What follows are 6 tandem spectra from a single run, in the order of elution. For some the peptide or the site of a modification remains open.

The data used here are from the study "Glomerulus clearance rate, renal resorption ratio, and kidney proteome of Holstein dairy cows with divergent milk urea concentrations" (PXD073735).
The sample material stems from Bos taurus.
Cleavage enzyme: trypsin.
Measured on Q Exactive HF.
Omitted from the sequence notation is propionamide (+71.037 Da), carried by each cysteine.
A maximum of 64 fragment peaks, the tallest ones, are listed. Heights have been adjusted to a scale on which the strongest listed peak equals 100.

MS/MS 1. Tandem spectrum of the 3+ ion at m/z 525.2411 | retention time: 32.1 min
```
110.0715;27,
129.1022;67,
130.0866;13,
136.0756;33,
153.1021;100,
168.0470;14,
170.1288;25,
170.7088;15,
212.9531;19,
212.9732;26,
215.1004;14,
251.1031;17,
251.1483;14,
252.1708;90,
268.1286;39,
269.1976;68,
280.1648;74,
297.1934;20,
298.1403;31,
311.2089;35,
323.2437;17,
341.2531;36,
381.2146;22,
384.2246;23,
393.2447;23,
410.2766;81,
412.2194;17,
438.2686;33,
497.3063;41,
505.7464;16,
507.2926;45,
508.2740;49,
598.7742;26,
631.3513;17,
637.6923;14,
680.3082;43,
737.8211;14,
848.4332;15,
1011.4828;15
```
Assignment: VDYGEYTDKN[Deamidated]NVR
Estimated confidence: 0.60
Other contenders: VDYGEYTDKNN[Deamidated]VR - 0.25
The fragments leave the site open.
Measured neutral mass: 1572.701 Da
Peak labels for the leading candidate:
- 631.3513: y5
- 505.7464: y8 2+
- 598.7742: y10 2+
- 680.3082: y11 2+
- 737.8211: y12 2+
- 215.1004: b2
- 136.0756: imm(Y)

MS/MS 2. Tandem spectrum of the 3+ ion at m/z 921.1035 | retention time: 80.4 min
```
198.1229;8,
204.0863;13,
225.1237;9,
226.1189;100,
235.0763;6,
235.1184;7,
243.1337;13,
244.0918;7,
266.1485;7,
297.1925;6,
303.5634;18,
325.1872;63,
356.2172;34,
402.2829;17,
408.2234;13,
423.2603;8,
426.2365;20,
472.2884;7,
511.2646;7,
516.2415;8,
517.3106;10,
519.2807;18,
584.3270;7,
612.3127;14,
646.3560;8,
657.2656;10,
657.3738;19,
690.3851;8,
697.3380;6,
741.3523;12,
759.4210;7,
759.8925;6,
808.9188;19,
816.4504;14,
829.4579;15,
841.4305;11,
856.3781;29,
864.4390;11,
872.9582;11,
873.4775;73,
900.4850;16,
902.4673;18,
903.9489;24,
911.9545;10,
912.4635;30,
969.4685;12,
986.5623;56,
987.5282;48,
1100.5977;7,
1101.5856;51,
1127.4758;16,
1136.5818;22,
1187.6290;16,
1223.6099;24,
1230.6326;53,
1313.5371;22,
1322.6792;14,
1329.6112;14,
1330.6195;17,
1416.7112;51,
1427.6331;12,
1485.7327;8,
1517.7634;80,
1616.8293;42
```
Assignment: N[Deamidated]GANEGFHEAVGEIM[Oxidation]SLSAATPHYLK at M+1
Estimated confidence: 0.90
Other contenders: none close
Calculated monoisotopic mass: 2759.2861 Da; Matched intensity: 20%; Backbone bonds with an ion: 11 of 25; Measured neutral mass: 2760.289 Da (M+1 peak)
Peak labels:
- 423.2603: y3
- 657.3738: y5
- 829.4579: y7
- 900.4850: y8
- 987.5282: y9
- 1100.5977: y10
- 1187.6290: y11
- 902.4673: y17 2+
- 244.0918: b3
- 1127.4758: b11
- 1313.5371: b13
- 657.2656: b13 2+
- 1616.8293: y15-NH3
- 808.9188: y15-NH3 2+

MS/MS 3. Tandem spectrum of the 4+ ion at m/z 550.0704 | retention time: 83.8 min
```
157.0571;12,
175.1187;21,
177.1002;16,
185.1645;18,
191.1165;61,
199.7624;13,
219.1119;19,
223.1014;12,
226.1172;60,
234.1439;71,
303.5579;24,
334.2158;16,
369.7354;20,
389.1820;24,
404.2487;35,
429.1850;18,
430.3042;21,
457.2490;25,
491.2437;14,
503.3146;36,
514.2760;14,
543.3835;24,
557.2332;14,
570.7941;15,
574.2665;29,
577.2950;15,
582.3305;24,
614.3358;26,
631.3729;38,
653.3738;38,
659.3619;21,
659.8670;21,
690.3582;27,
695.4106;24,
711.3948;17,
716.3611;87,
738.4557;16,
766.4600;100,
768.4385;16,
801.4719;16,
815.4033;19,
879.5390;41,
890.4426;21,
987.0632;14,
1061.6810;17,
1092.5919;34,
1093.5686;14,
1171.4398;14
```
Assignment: LLHAFLALPQYQGLQVAVSK at M+1
Estimated confidence: 0.99
Other contenders: none close
Calculated monoisotopic mass: 2195.2467 Da; Matched intensity: 41%; Backbone bonds with an ion: 10 of 19; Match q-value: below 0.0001; Measured neutral mass: 2196.252 Da (M+1 peak)
Peak labels:
- 234.1439: y2
- 404.2487: y4
- 503.3146: y5
- 631.3729: y6
- 801.4719: y8
- 1092.5919: y10
- 659.3619: y12 2+
- 582.3305: b5
- 695.4106: b6
- 766.4600: b7
- 879.5390: b8
- 614.3358: y6-NH3
- 738.4557: a7
- 389.1820: int. PQY
- 659.8670: y12 2+ iso1

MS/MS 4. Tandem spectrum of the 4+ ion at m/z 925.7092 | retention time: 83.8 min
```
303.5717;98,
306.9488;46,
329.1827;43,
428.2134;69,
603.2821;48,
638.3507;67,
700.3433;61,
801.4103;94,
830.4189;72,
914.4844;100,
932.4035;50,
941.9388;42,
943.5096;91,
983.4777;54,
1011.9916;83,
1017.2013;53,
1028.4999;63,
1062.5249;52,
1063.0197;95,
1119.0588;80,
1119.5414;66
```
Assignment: VVDNPIYLSDM[Oxidation]GAALTGAESHELQEVLEETNIPK at M+1
Estimated confidence: 0.90
Other contenders: none close
Calculated monoisotopic mass: 3697.8033 Da; Matched intensity: 63%; Backbone bonds with an ion: 10 of 33; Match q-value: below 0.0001; Measured neutral mass: 3698.808 Da (M+1 peak)
Peak labels:
- 830.4189: y7
- 943.5096: y8
- 983.4777: y17 2+
- 1011.9916: y18 2+
- 1062.5249: y19 2+
- 1119.0588: y20 2+
- 428.2134: b4
- 638.3507: b6
- 801.4103: b7
- 914.4844: b8
- 329.1827: int. TNI
- 1063.0197: y19 2+ iso1

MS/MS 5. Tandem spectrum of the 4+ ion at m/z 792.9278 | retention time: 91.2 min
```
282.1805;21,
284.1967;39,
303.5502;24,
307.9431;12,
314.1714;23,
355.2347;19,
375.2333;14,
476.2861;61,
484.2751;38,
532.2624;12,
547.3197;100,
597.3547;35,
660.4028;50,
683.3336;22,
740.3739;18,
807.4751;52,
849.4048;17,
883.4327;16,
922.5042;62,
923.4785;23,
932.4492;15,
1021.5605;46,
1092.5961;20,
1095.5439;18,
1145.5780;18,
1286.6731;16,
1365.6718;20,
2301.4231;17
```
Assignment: AVLAELPALVSESDMHVAQLAVDFLATVTR at M+2
Estimated confidence: 0.90
Other contenders: none close
Calculated monoisotopic mass: 3165.6744 Da; Matched intensity: 72%; Backbone bonds with an ion: 13 of 29; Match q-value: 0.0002; Measured neutral mass: 3167.682 Da (M+2 peak)
Peak labels:
- 375.2333: y3
- 476.2861: y4
- 547.3197: y5
- 660.4028: y6
- 807.4751: y7
- 922.5042: y8
- 1021.5605: y9
- 1092.5961: y10
- 1095.5439: y20 2+
- 284.1967: b3
- 355.2347: b4
- 484.2751: b5
- 597.3547: b6
- 282.1805: int. LPA
- 314.1714: int. LAE

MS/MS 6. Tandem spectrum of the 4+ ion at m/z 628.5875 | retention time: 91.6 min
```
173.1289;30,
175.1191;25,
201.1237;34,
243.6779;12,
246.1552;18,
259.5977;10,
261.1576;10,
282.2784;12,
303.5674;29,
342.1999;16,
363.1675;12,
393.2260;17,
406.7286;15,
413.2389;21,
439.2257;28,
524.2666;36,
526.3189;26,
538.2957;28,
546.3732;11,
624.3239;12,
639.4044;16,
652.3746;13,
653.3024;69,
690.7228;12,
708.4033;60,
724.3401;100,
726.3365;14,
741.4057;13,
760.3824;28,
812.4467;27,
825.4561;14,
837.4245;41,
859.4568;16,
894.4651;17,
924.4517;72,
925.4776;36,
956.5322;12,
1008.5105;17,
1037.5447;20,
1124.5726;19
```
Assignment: VALDAASLALVGSAFSISLAEMFAR at M+1
Estimated confidence: 0.99
Other contenders: none close
Calculated monoisotopic mass: 2509.3250 Da; Matched intensity: 52%; Backbone bonds with an ion: 12 of 24; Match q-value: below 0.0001; Measured neutral mass: 2510.321 Da (M+1 peak)
Peak labels:
- 175.1191: y1
- 246.1552: y2
- 393.2260: y3
- 524.2666: y4
- 653.3024: y5
- 724.3401: y6
- 837.4245: y7
- 924.4517: y8
- 1037.5447: y9
- 1124.5726: y10
- 741.4057: b8
- 812.4467: b9
- 173.1289: int. SL-CO
- 201.1237: int. SL
- 363.1675: int. GSAF